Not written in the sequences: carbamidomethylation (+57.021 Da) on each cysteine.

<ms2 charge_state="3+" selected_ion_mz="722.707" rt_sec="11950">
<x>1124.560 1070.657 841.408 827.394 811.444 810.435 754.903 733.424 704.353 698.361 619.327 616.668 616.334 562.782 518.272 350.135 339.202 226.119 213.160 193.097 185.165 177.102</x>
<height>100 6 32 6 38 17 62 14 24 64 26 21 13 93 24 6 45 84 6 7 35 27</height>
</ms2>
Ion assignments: a2 at 177.102 | PQ internal at 226.119 | PQL internal at 339.202 | y5 at 518.272 | y10^2+ at 562.782 | y17^3+ at 616.334 | y17^3+ 13C at 616.668 | y11^2+ at 619.327 | y13^2+ at 698.361 | y6 at 704.353 | y14^2+ at 754.903 | y15^2+ at 811.444 | y7 at 841.408 | y10 at 1124.560
Top candidate: GFDPQLLGTLPSVHWGSAQR (probable, 90%)
Theoretical neutral mass: 2165.1018 Da | Cleavages seen: 9 of 19 | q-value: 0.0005 | Protein: Transcriptional regulator, LysR family (PP_5249, Q88CD2) | Species: Pseudomonas putida

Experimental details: The analysed material came from Pseudomonas putida KT2440. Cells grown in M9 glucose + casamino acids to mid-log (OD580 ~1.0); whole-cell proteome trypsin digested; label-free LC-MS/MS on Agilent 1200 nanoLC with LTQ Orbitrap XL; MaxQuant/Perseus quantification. The proteins had been digested by trypsin. Measured on LTQ Orbitrap XL.